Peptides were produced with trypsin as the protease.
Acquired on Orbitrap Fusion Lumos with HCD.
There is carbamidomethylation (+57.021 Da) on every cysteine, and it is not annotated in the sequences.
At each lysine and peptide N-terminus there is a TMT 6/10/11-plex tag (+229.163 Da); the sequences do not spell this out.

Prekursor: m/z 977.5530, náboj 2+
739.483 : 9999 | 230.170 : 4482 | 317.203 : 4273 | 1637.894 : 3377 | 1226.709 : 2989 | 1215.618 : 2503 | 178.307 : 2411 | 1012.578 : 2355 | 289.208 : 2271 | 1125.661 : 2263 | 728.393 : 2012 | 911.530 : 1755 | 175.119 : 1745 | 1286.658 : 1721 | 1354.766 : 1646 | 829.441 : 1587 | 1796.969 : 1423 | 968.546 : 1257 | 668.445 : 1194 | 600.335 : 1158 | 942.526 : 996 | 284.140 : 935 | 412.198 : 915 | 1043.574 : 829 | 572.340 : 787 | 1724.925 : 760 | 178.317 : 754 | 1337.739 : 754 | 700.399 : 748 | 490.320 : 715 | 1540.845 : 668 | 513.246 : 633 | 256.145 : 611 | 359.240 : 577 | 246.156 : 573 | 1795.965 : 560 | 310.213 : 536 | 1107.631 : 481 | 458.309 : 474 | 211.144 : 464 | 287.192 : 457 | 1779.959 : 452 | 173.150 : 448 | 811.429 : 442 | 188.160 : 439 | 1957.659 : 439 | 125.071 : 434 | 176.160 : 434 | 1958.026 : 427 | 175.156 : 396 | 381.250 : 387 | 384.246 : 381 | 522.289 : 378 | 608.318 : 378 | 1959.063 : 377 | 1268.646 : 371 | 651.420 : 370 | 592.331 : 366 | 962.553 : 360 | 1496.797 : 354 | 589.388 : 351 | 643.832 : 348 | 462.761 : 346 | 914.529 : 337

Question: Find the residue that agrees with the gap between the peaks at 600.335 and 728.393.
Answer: The residue mass of glutamine (Q) is 128.059, which matches the gap of 128.058.

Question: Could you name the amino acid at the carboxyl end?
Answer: Arginine (R).

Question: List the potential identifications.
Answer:
- SPWQTLTGDAPLVIAR 99%

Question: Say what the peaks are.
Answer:
175.119,y1+
211.144,int PL
230.170,intact tag
246.156,y2+
256.145,int PW-CO
284.140,int PW
289.208,a1+
310.213,int PLV
317.203,b1+
359.240,y3+
381.250,int APLV
412.198,int PWQ
458.309,y4+
513.246,int PWQT
572.340,a3+
600.335,b3+
651.420,y6-NH3+
668.445,y6+
700.399,a4+
728.393,b4+
739.483,y7+
811.429,b5-H2O+
829.441,b5+
911.530,y9+
914.529,a6+
942.526,b6+
968.546,p-H2O++
1012.578,y10+
1043.574,b7+
1125.661,y11+
1215.618,b9+
1226.709,y12+
1268.646,b10-H2O+
1286.658,b10+
1337.739,y13-NH3+
1354.766,y13+
1496.797,b12+
1540.845,y14+
1637.894,y15+

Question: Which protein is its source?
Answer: Glycerophosphodiester phosphodiesterase GDPDL4 (GDPDL4, Q9FJ62), residues 40 to 55; it is shared, with other genes numbering 3.